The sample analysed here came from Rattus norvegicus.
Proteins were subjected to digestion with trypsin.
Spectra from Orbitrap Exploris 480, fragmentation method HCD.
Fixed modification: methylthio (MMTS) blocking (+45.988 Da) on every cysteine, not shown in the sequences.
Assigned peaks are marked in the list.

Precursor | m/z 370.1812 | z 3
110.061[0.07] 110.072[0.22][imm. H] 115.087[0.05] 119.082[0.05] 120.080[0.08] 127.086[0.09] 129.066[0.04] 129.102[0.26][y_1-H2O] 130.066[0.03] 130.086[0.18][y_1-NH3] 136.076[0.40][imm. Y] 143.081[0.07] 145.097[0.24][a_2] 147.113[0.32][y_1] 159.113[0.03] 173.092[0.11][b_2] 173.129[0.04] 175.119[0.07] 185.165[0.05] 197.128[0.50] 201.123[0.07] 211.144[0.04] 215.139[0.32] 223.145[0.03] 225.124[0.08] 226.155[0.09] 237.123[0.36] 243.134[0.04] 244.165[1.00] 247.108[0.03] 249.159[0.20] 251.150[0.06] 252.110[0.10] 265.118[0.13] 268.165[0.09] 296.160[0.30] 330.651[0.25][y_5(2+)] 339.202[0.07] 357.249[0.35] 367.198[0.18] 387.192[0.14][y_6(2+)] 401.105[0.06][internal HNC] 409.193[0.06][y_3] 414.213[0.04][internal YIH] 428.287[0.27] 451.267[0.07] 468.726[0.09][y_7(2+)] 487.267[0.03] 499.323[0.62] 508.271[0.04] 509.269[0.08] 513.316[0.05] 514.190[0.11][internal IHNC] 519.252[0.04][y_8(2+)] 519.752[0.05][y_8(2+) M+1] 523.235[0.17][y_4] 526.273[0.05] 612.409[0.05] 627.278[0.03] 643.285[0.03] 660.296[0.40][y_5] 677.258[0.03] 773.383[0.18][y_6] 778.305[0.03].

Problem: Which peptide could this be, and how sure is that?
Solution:
1. ATYIHNCLK (99%)